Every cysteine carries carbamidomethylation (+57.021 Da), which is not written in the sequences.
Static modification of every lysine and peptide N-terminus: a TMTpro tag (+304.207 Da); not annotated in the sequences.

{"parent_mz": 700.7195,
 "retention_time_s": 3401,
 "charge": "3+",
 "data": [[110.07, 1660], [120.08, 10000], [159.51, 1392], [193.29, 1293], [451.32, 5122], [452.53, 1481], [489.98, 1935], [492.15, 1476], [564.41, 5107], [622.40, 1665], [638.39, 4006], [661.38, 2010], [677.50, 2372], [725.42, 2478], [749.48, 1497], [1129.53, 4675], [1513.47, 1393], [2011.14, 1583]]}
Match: YGLSCEDFFILK
Est. probability: 99%
Modified residues: only the fixed ones
Theoretical neutral mass: 2099.1258 Da
Explained intensity: 69%
Bonds covered: 6 of 11
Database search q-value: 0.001
Source protein: N-acyl-phosphatidylethanolamine-hydrolyzing phospholipase D (Napepld, Q8BH82)
Location: 368-379
Taxon: Mus musculus
Peak labels: imm(F) 120.08 | y1 451.32 | y2 564.41 | b7 1129.53 | b3 638.39 | b4 725.42 | y3 677.50 | internal-SCED 492.15

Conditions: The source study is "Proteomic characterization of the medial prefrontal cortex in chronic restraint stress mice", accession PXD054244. Origin (species): Mus musculus. Conditions of this sample: material: medial prefrontal cortex. The sample was digested using trypsin. Data acquired on Orbitrap Fusion Lumos.